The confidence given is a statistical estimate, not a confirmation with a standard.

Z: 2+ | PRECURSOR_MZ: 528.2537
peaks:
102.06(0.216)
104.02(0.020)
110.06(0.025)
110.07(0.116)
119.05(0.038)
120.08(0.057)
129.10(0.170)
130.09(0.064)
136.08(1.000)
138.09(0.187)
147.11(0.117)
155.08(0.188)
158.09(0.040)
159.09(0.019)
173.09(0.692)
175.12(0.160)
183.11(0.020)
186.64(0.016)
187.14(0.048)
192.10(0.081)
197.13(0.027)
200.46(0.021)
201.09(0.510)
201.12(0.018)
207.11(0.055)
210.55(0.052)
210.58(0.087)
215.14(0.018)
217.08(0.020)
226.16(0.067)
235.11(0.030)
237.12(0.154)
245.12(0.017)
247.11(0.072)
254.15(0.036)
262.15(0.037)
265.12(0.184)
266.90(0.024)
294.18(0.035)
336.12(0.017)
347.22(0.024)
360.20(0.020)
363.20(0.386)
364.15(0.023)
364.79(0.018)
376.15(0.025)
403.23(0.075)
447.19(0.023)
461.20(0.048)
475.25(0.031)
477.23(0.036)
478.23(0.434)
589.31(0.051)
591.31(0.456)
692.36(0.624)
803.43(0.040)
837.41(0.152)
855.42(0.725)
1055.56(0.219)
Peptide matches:
- AEYTIDTSR [secure, 99%]
Modifications: none | Cleavages seen: 7 of 8 | Protein's organism: Bacillus subtilis | Order not fixed by the main ion series: A1-E2
Fragment annotation:
imm E	102.06
imm Y	136.08
y(1)-NH3	158.09
a(2)	173.09
y(1)	175.12
internal TI-CO	187.14
internal TI-H2O	197.13
b(2)	201.09
internal TI	215.14
internal DT	217.08
internal YT-CO	237.12
y(2)-NH3	245.12
internal YT-H2O	247.11
y(2)	262.15
internal YT	265.12
y(3)	363.20
b(3)	364.15
b(4)-H2O	447.19
y(4)-NH3	461.20
y(4)	478.23
y(5)	591.31
y(6)	692.36
y(7)-H2O	837.41
y(7)	855.42

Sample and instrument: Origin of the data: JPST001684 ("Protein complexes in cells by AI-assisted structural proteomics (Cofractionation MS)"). Organism(s): Bacillus subtilis subsp. subtilis str. 168. Sample conditions: strain: 168. Peptides were generated by digestion with trypsin. Acquisition instrument: Q Exactive.